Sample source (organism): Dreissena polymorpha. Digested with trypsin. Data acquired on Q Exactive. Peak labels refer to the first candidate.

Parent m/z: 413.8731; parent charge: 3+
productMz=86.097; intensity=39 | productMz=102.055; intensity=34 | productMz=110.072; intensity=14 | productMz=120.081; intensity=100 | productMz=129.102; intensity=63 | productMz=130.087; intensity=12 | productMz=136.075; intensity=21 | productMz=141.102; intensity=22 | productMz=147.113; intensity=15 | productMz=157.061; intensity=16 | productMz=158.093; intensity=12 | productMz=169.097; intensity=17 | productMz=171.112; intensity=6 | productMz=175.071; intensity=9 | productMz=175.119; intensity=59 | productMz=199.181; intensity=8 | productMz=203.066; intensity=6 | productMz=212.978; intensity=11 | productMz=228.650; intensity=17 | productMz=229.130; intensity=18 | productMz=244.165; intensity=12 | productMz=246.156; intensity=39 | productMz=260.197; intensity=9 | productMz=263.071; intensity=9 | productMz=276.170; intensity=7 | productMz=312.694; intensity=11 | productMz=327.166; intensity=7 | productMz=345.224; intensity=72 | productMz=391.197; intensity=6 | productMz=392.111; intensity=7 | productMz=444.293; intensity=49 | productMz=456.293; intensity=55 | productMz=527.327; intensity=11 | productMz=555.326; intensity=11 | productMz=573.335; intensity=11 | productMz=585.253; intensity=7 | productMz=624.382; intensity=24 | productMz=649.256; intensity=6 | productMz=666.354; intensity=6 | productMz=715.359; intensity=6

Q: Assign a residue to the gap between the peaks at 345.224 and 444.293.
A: Taking the difference yields 99.069, in agreement with valine (V), residue mass 99.068.

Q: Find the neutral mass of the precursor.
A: The calculation (m/z − 1.00728) × 3 returns 1238.597 Da.

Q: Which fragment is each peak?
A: [(175.12, "y1 +R"), (246.16, "y2 +A"), (345.22, "y3 +V"), (444.29, "y4 +V"), (573.34, "y5 +E"), (276.17, "b2 +FK"), (391.20, "b3 +D"), (158.09, "y1-NH3"), (229.13, "y2-NH3"), (555.33, "y5-H2O"), (171.11, "int. VA"), (263.07, "int. DM[Oxidation]"), (392.11, "int. DM[Oxidation]E"), (102.06, "imm E"), (120.08, "imm F")]

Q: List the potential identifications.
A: FKDM[Oxidation]EEVVAR [near certain, 98%]

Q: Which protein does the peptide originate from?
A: Omega-crystallin (DPMN_143512, A0A9D4GGH5), residues 406 to 415.

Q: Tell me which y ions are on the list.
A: y1, y2, y3, y4 and y5.

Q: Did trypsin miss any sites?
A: Cleavage did not occur after K2; the total is 1.